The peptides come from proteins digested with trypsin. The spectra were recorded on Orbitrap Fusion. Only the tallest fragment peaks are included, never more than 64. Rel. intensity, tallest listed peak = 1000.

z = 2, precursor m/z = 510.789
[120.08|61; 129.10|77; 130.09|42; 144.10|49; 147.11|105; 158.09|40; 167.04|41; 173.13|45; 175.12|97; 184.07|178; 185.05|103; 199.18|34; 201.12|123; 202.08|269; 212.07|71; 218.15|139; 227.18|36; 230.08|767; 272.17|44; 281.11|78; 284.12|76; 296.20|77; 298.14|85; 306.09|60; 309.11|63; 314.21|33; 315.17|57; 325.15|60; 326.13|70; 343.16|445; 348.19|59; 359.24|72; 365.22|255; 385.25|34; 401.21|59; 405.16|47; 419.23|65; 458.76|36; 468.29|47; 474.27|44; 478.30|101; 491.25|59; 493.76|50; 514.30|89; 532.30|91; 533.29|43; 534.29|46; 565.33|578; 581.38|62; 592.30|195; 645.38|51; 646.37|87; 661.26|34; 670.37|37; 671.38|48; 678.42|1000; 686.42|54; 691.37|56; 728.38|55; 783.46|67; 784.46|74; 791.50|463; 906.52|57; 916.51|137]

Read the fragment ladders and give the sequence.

The 2+ precursor at m/z 510.789 corresponds to a neutral mass of 1019.563 Da.

y series, read from the C-terminus, beginning at water plus a proton (19.018):
y1 147.11: +128.09 = K
y2 218.15: +71.04 = A
y3 365.22: +147.07 = F
y4 478.30: +113.08 = L/I
y5 565.33: +87.03 = S
y6 678.42: +113.09 = L/I
y7 791.50: +113.08 = L/I
The gap from the last y ion to the whole peptide (MH+) is 229.07, which corresponds to a gap that may be D + N (this step gives no order)

The b ladder begins at 1.007 (a proton) and is read from the N-terminus:
b2 230.08: +229.07 = a gap that may be D + N (this step gives no order)
b3 343.16: +113.08 = L/I

What the steps support is (229.07 Da)LLSLFAK; they leave the rest open. Any L could be I.

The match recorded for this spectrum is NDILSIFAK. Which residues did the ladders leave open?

ND accounts for the 229.07 gap (calc. 229.070).
The whole peptide comes to 1019.565 Da, against 1019.563 measured.

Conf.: almost certain
Ions assigned: 147.11 -> y1, 218.15 -> y2, 365.22 -> y3, 478.30 -> y4, 565.33 -> y5, 678.42 -> y6, 791.50 -> y7, 230.08 -> b2, 343.16 -> b3, 129.10 -> y1-H2O, 130.09 -> y1-NH3, 201.12 -> y2-NH3, 348.19 -> y3-NH3, 212.07 -> b2-H2O, 325.15 -> b3-H2O, 326.13 -> b3-NH3, 202.08 -> a2, 315.17 -> a3, 199.18 -> int. IL-CO, 227.18 -> int. IL, 296.20 -> int. ILS-H2O, 314.21 -> int. ILS, 419.23 -> int. SIFA, 120.08 -> imm F
Likely co-fragmented peptide: KLELEGLVLM(ox)IPR [z=3] - 175.12 -> y1, 272.17 -> y2, 385.25 -> y3, 645.38 -> y5, 670.37 -> b6, 783.46 -> b7